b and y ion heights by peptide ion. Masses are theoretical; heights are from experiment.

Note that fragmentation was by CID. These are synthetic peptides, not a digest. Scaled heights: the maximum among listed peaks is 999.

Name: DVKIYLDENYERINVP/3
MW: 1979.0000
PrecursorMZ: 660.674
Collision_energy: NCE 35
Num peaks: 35
215.103 4 b2
215.139 4 y2
329.182 3 y3
343.198 1 b3
366.718 1 b6++
424.232 1 b7++
442.266 2 y4
445.740 4 y7++
456.282 1 b4
488.753 1 b8++
502.762 3 y8++
545.774 5 b9++
567.283 3 y9++
598.367 8 y5
619.345 9 b5
624.796 5 y10++
627.306 24 b10++
681.338 1 y11++
691.827 8 b11++
727.410 8 y6
732.429 5 b6
769.878 12 b12++
819.412 1 y13++
826.420 40 b13++
847.456 5 b7
883.441 210 b14++
883.460 210 y14++
890.473 4 y7
932.976 999 b15++
932.994 999 y15++
976.499 3 b8
1004.516 1 y8
1090.542 3 b9
1133.559 1 y9
1382.647 1 b11

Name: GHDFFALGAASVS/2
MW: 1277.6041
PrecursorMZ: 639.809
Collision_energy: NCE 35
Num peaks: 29
195.088 3 b2
205.118 28 y2
292.150 33 y3
310.115 10 b3
338.148 3 b6++
363.187 56 y4
423.201 6 b8++
434.225 18 y5
457.183 29 b4
458.719 72 b9++
491.246 136 y6
494.238 147 b10++
537.754 210 b11++
587.288 559 b12++
604.251 181 b5
604.330 181 y7
611.299 999 y12++
675.289 178 b6
675.367 178 y8
788.373 318 b7
822.436 22 y9
845.394 45 b8
916.431 194 b9
969.504 5 y10
987.468 194 b10
1074.500 143 b11
1084.531 15 y11
1173.569 5 b12
1221.590 2 y12

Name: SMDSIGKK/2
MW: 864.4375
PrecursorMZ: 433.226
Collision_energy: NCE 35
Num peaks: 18
147.113 38 y1
219.080 139 b2
223.160 2 y4++
266.676 4 y5++
275.208 10 y2
324.190 41 y6++
332.229 105 y3
334.107 112 b3
360.173 3 b7++
389.710 139 y7++
421.139 49 b4
445.313 52 y4
532.345 275 y5
534.223 26 b5
591.244 21 b6
647.372 999 y6
719.339 25 b7
778.413 19 y7

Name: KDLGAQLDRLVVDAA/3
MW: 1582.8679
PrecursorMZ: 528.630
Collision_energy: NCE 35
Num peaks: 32
161.092 21 y2
243.140 1 b5++
244.129 1 b2
276.119 73 y3
307.169 6 b6++
357.213 142 b3
363.711 10 b7++
372.224 1 y7++
375.187 128 y4
414.235 8 b4
421.224 6 b8++
474.256 15 y5
485.272 16 b5
486.280 7 y9++
499.275 520 b9++
550.309 1 y10++
555.817 41 b10++
587.340 6 y6
605.351 689 b11++
613.330 9 b6
614.338 4 y12++
654.885 506 b12++
712.399 396 b13++
726.414 8 b7
728.394 4 y14++
743.441 3 y7
747.917 999 b14++
841.441 3 b8
858.468 3 y8
971.552 4 y9
997.543 1 b9
1110.627 1 b10

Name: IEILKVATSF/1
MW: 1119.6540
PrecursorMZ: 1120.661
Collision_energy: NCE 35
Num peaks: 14
354.166 3 y3
356.218 88 b3
425.203 7 y4
469.302 147 b4
524.271 8 y5
597.397 104 b5
652.366 115 y6
696.465 715 b6
765.451 122 y7
767.503 561 b7
868.550 610 b8
878.535 97 y8
955.582 999 b9
1007.577 9 y9

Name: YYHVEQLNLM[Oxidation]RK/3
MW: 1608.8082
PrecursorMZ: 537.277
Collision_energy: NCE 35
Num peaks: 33
225.628 2 y3++
282.134 15 b4++
282.170 15 y4++
303.214 11 y2
327.134 85 b2
339.192 27 y5++
346.656 2 b5++
395.734 18 y6++
410.685 20 b6++
450.249 56 y3
459.763 71 y7++
464.193 173 b3
467.227 16 b7++
524.248 191 b8++
524.284 191 y8++
563.261 102 b4
563.333 102 y4
573.819 557 y9++
580.790 6 b9++
642.348 999 y10++
654.308 3 b10++
677.376 83 y5
692.304 61 b5
723.880 207 y11++
732.359 31 b11++
790.460 14 y6
820.362 61 b6
918.519 10 y7
933.446 22 b7
1047.489 36 b8
1047.562 36 y8
1146.630 3 y9
1160.573 2 b9

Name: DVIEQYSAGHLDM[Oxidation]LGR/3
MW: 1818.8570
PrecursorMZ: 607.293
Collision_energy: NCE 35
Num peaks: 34
173.116 1 y3++
175.119 1 y1
215.103 83 b2
232.140 1 y2
246.634 1 y4++
304.147 1 y5++
328.187 45 b3
345.224 2 y3
360.689 1 y6++
429.219 16 y7++
457.229 52 b4
457.729 52 y8++
492.260 11 y4
493.248 46 y9++
550.754 7 b10++
585.288 29 b5
618.296 61 y11++
664.810 4 b12++
682.325 155 y12++
720.371 7 y6
738.327 36 b13++
746.846 521 y13++
794.869 10 b14++
803.388 999 y14++
823.380 3 b15++
835.383 15 b7
852.922 2 y15++
906.420 5 b8
914.451 3 y8
963.442 3 b9
985.488 1 y9
1072.520 1 y10
1100.501 1 b10
1328.612 1 b12

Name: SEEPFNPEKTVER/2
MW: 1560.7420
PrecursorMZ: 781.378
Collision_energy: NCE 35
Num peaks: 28
304.162 21 y2
346.124 23 b3
381.211 5 y6++
403.230 33 y3
443.177 15 b4
486.759 46 y8++
504.278 108 y4
560.293 32 y9++
580.267 3 b10++
590.246 20 b5
608.820 999 y10++
629.801 11 b11++
632.373 110 y5
673.341 245 y11++
694.322 23 b12++
704.289 51 b6
761.415 34 y6
801.341 3 b7
858.468 633 y7
930.384 21 b8
972.511 171 y8
1058.479 14 b9
1119.579 43 y9
1159.527 12 b10
1216.632 161 y10
1258.595 13 b11
1345.675 13 y11
1387.638 41 b12

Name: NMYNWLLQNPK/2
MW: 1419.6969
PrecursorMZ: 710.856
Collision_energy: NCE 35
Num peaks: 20
244.166 204 y2
246.091 184 b2
300.179 10 y5++
358.208 675 y3
409.154 518 b3
449.761 17 y7++
486.267 582 y4
523.197 193 b4
588.314 298 y9++
599.351 999 y5
653.834 152 y10++
822.360 318 b6
898.515 603 y7
935.444 224 b7
1012.557 820 y8
1063.503 407 b8
1175.621 839 y9
1177.546 245 b9
1274.599 17 b10
1306.661 1 y10

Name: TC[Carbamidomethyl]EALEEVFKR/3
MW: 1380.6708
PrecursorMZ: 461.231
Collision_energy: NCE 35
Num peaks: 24
152.111 1 y2++
175.119 41 y1
225.645 8 y3++
262.086 162 b2
275.179 34 y4++
303.214 54 y2
339.700 77 y5++
391.128 41 b3
404.222 52 y6++
450.282 71 y3
460.764 1 y7++
496.282 255 y8++
549.351 32 y4
560.803 999 y9++
575.249 20 b5
640.819 330 y10++
678.393 66 y5
704.292 22 b6
807.436 26 y6
833.335 14 b7
920.520 5 y7
932.403 2 b8
991.557 2 y8
1079.471 1 b9

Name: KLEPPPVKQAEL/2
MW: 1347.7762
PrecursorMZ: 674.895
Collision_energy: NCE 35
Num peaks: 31
242.186 34 b2
261.145 8 y2
332.182 5 y3
344.205 6 y6++
371.229 297 b3
381.231 1 b7++
392.732 9 y7++
441.258 46 y8++
445.279 2 b8++
460.240 18 y4
468.282 25 b4
489.785 114 y9++
509.308 34 b9++
544.827 87 b10++
554.306 5 y10++
565.334 28 b5
588.335 68 y5
609.348 298 b11++
610.848 15 y11++
662.387 7 b6
687.404 7 y6
761.456 140 b7
784.456 51 y7
881.509 98 y8
889.551 105 b8
978.562 999 y9
1017.609 21 b9
1088.646 32 b10
1107.604 77 y10
1217.689 3 b11
1220.688 64 y11

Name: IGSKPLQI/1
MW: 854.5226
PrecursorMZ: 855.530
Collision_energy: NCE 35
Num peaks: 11
258.145 1 b3
260.160 46 y2
373.245 7 y3
386.240 125 b4
470.297 836 y4
483.293 62 b5
596.377 393 b6
598.392 123 y5
685.424 199 y6
724.435 999 b7
742.446 249 y7

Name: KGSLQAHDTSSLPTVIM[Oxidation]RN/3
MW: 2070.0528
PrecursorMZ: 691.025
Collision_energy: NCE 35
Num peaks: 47
273.156 1 b3
275.144 1 y4++
289.162 9 y2
361.701 8 b7++
375.202 3 y6++
386.240 5 b4
419.214 34 b8++
423.729 310 y7++
436.197 36 y3
469.738 37 b9++
480.271 23 y8++
513.254 55 b10++
514.298 16 b5
523.787 6 y9++
549.281 136 y4
556.770 134 b11++
567.303 8 y10++
585.336 14 b6
613.312 720 b12++
617.827 13 y11++
648.350 77 y5
661.839 85 b13++
675.340 20 y12++
712.362 38 b14++
722.394 11 b7
743.870 30 y13++
749.397 62 y6
761.897 110 b15++
779.388 4 y14++
818.439 45 b16++
837.421 14 b8
843.417 5 y15++
846.450 999 y7
891.956 45 b17++
938.469 7 b9
943.475 6 y17++
959.534 28 y8
970.007 35 b18++
971.986 74 y18++
1025.501 7 b10
1046.566 31 y9
1112.533 16 b11
1133.598 18 y10
1225.617 176 b12
1234.646 9 y11
1349.673 3 y12
1557.769 1 y14

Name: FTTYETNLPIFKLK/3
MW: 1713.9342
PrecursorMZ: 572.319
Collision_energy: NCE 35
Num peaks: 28
249.123 69 b2
260.197 2 y2
350.171 3 b3
373.252 62 y6++
388.292 1 y3
429.794 8 y7++
486.816 7 y8++
513.234 3 b4
535.360 12 y4
537.340 32 y9++
601.861 48 y10++
642.277 5 b5
648.444 4 y5
683.392 141 y11++
728.380 3 b12++
733.916 999 y12++
743.325 1 b6
745.497 72 y6
784.440 146 y13++
784.922 146 b13++
857.368 12 b7
858.581 9 y7
970.452 5 b8
972.624 1 y8
1067.504 1 b9
1073.672 1 y9
1202.714 1 y10
1327.657 1 b11